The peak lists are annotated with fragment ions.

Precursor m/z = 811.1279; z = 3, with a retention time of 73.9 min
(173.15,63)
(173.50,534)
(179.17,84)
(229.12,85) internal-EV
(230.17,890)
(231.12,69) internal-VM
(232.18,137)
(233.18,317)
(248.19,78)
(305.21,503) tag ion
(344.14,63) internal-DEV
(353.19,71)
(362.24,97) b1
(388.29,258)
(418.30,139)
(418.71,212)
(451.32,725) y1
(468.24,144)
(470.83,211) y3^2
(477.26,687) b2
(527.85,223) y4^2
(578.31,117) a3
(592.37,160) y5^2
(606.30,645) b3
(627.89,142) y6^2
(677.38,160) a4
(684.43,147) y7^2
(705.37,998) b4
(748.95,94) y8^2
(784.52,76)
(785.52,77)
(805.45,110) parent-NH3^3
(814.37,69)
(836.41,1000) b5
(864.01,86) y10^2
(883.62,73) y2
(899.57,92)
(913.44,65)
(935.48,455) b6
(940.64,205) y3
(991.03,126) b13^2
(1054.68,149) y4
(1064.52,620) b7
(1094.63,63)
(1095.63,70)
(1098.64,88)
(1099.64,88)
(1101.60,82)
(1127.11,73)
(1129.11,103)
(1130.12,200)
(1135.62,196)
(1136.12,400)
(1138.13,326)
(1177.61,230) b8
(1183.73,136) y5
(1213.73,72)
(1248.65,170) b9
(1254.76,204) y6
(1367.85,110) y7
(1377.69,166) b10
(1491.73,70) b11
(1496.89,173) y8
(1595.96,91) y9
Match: [TMTpro]-GDEVMVELAENGK[TMTpro]K[TMTpro] (99%)
PTMs: a TMTpro tag on the N-terminus, a TMTpro tag on K13 and a TMTpro tag on K14
Bond coverage: 13 of 13
Source protein: Myosin-10 (Myh10, Q9JLT0)
Location: 55-68
Species: Rattus norvegicus
Measured neutral mass: 2430.362 Da

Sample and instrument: In terms of species, the sample is from Rattus norvegicus. Whole brain lysed in urea, Lys-C and trypsin digestion, 11-plex or 16-plex TMT labelling, offline basic reversed-phase fractionation, acidic LC-MS/MS on Orbitrap Fusion. Recorded for this sample: material: whole brain. Protein cleavage by trypsin. Data were collected with HCD fragmentation on Orbitrap Fusion.